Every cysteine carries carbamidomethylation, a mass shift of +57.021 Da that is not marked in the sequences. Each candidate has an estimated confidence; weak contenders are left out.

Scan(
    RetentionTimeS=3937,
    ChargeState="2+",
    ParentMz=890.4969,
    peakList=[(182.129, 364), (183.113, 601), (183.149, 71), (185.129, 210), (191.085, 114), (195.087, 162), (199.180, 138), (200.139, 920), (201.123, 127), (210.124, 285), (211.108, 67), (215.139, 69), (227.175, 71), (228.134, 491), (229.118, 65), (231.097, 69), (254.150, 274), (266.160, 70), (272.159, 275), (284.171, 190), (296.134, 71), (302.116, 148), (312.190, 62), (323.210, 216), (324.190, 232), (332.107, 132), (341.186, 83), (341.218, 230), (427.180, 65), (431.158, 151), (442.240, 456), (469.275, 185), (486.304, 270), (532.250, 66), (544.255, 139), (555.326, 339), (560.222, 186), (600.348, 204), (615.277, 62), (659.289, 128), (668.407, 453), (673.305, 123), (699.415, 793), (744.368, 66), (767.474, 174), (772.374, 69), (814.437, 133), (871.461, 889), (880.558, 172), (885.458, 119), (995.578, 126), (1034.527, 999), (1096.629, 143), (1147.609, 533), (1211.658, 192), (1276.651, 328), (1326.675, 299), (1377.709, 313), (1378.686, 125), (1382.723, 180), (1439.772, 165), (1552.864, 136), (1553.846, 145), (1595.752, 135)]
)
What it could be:
* QVLLDDTDLVLLTGHK - almost certain
PTMs: none
Theoretical neutral mass: 1778.9778 Da
Source protein: ABC transporter protein (LMXM_03_0160, E9AJQ1)
Organism: Leishmania mexicana
Observed mass: 1778.979 Da
Order not shown by the fragments: Q1-V2, H15-K16
Identified fragments: a2 at 200.139, b2-18 at 210.124, b2-17 at 211.108, b2 at 228.134, y2-18 at 266.160, y2 at 284.171, internal-TGH at 296.134, b3-18 at 323.210, b3-17 at 324.190, internal-DDT at 332.107, b3 at 341.218, y4 at 442.240, y5 at 555.326, y6 at 668.407, y7 at 767.474, y8 at 880.558, y9 at 995.578, y10 at 1096.629, y11 at 1211.658, y12 at 1326.675, b13 at 1439.772, y14 at 1552.864
Probable co-eluting peptide: AISMTELYGDVNPLTR (2+), giving b2 at 185.129, b3 at 272.159, y4 at 486.304, y5 at 600.348, y6 at 699.415, y7 at 814.437, y8 at 871.461, y9 at 1034.527, y10 at 1147.609, y11 at 1276.651

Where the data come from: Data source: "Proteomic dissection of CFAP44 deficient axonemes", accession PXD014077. This sample is of Leishmania mexicana MHOM/GT/2001/U1103 origin. Experimental condition: strain: MHOM/GT/2001/U1103 Cas9 T7; material: flagellar skeletons (axonemes) of promastigotes; genotype: parental (Cas9 T7); extract: detergent- and salt-insoluble flagellar skeleton fraction. The sample was digested using trypsin. Peptides were fragmented with HCD and the spectra were recorded on Q Exactive.